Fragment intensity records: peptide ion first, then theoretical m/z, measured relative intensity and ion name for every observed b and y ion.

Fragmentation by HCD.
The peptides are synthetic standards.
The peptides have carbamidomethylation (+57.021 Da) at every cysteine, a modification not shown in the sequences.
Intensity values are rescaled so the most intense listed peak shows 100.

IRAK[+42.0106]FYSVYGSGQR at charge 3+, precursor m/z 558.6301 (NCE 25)
[
m/z=175.119, int=3, id=y1
m/z=329.705, int=2, id=b5^2
m/z=334.162, int=23, id=y6^2
m/z=360.199, int=8, id=y3
m/z=383.696, int=3, id=y7^2
m/z=411.237, int=8, id=b6^2
m/z=427.212, int=1, id=y8^2
m/z=447.231, int=17, id=y4
m/z=454.753, int=21, id=b7^2
m/z=504.252, int=83, id=y5
m/z=511.335, int=5, id=b4
m/z=585.819, int=2, id=b9^2
m/z=657.846, int=1, id=b11^2
m/z=658.404, int=19, id=b5
m/z=667.316, int=100, id=y6
m/z=766.384, int=15, id=y7
m/z=780.900, int=1, id=y13^2
m/z=821.467, int=13, id=b6
m/z=853.416, int=16, id=y8
m/z=908.499, int=27, id=b7
m/z=1007.567, int=45, id=b8
]

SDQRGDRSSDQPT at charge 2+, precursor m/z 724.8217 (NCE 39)
[
m/z=120.066, int=6, id=y1
m/z=203.066, int=9, id=b2
m/z=217.118, int=61, id=y2
m/z=331.125, int=4, id=b3
m/z=345.177, int=3, id=y3
m/z=408.191, int=7, id=b7^2
m/z=451.707, int=80, id=b8^2
m/z=487.226, int=6, id=b4
m/z=495.223, int=2, id=b9^2
m/z=552.737, int=100, id=b10^2
m/z=616.766, int=10, id=b11^2
m/z=623.792, int=69, id=y11^2
m/z=659.274, int=16, id=b6
m/z=665.293, int=4, id=b12^2
m/z=790.369, int=9, id=y7
m/z=902.407, int=4, id=b8
m/z=962.417, int=7, id=y9
m/z=1104.466, int=3, id=b10
]

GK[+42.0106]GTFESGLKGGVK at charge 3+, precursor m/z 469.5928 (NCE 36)
[
m/z=147.113, int=33, id=y1
m/z=228.134, int=35, id=b2
m/z=285.156, int=7, id=b3
m/z=303.203, int=2, id=y3
m/z=329.716, int=3, id=y7^2
m/z=360.224, int=44, id=y4
m/z=373.232, int=23, id=y8^2
m/z=437.753, int=9, id=y9^2
m/z=488.319, int=29, id=y5
m/z=511.287, int=26, id=y10^2
m/z=561.811, int=4, id=y11^2
m/z=590.322, int=15, id=y12^2
m/z=601.403, int=11, id=y6
m/z=658.425, int=36, id=y7
m/z=745.457, int=100, id=y8
m/z=874.499, int=63, id=y9
m/z=1021.568, int=22, id=y10
]

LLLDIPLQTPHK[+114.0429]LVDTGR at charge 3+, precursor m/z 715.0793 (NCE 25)
[
m/z=227.175, int=16, id=b2
m/z=333.188, int=4, id=y3
m/z=340.259, int=3, id=b3
m/z=455.286, int=16, id=b4
m/z=568.370, int=5, id=b5
m/z=568.812, int=2, id=y9^2
m/z=619.336, int=1, id=y10^2
m/z=683.365, int=2, id=y11^2
m/z=739.907, int=3, id=y12^2
m/z=788.434, int=100, id=y13^2
m/z=844.976, int=14, id=y14^2
m/z=902.505, int=21, id=y7
m/z=959.031, int=32, id=y16^2
m/z=1015.573, int=2, id=y17^2
m/z=1136.617, int=4, id=y9
m/z=1237.665, int=2, id=y10
]

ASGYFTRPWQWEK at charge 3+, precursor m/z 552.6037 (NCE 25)
[
m/z=147.113, int=3, id=y1
m/z=159.076, int=20, id=b2
m/z=216.098, int=2, id=b3
m/z=276.155, int=2, id=y2
m/z=379.161, int=2, id=b4
m/z=462.235, int=2, id=y3
m/z=515.267, int=2, id=y7^2
m/z=565.791, int=12, id=y8^2
m/z=639.325, int=47, id=y9^2
m/z=720.857, int=17, id=y10^2
m/z=749.367, int=100, id=y11^2
m/z=792.883, int=41, id=y12^2
m/z=873.425, int=3, id=y6
]

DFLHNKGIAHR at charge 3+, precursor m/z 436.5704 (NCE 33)
[
m/z=175.119, int=100, id=y1
m/z=192.111, int=4, id=y3^2
m/z=263.103, int=18, id=b2
m/z=312.178, int=14, id=y2
m/z=383.215, int=60, id=y3
m/z=398.233, int=15, id=y7^2
m/z=466.762, int=62, id=y8^2
m/z=496.299, int=16, id=y4
m/z=513.246, int=5, id=b4
m/z=523.304, int=27, id=y9^2
m/z=553.320, int=52, id=y5
m/z=681.415, int=19, id=y6
m/z=795.458, int=50, id=y7
m/z=812.405, int=6, id=b7
]

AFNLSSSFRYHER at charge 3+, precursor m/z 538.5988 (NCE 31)
[
m/z=175.119, int=6, id=y1
m/z=219.113, int=12, id=b2
m/z=333.156, int=8, id=b3
m/z=497.746, int=2, id=y7^2
m/z=541.262, int=10, id=y8^2
m/z=584.778, int=43, id=y9^2
m/z=641.320, int=29, id=y10^2
m/z=698.342, int=100, id=y11^2
m/z=771.876, int=6, id=y12^2
]

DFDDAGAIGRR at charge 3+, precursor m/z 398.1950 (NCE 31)
[
m/z=175.119, int=13, id=y1
m/z=251.166, int=2, id=y4^2
m/z=263.103, int=6, id=b2
m/z=286.685, int=3, id=y5^2
m/z=315.196, int=14, id=y6^2
m/z=350.714, int=81, id=y7^2
m/z=378.130, int=2, id=b3
m/z=388.242, int=4, id=y3
m/z=408.228, int=54, id=y8^2
m/z=465.741, int=100, id=y9^2
m/z=501.326, int=2, id=y4
m/z=539.275, int=5, id=y10^2
m/z=572.363, int=1, id=y5
m/z=629.384, int=3, id=y6
]

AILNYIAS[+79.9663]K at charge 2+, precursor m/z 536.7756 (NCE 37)
[
m/z=147.113, int=58, id=y1
m/z=185.128, int=100, id=b2
m/z=298.213, int=11, id=b3
m/z=314.111, int=12, id=y2
m/z=385.148, int=8, id=y3
m/z=498.232, int=6, id=y4
m/z=575.319, int=5, id=b5
m/z=775.339, int=5, id=y6
m/z=888.423, int=9, id=y7
]

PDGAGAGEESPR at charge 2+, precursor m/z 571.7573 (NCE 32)
[
m/z=175.119, int=2, id=y1
m/z=213.087, int=39, id=b2
m/z=270.108, int=44, id=b3
m/z=272.172, int=8, id=y2
m/z=341.146, int=24, id=b4
m/z=359.204, int=16, id=y3
m/z=398.167, int=5, id=b5
m/z=469.204, int=9, id=b6
m/z=488.246, int=15, id=y4
m/z=617.289, int=8, id=y5
m/z=655.268, int=2, id=b8
m/z=674.310, int=62, id=y6
m/z=745.348, int=27, id=y7
m/z=802.369, int=100, id=y8
m/z=873.406, int=19, id=y9
m/z=930.428, int=89, id=y10
m/z=1045.454, int=80, id=y11
]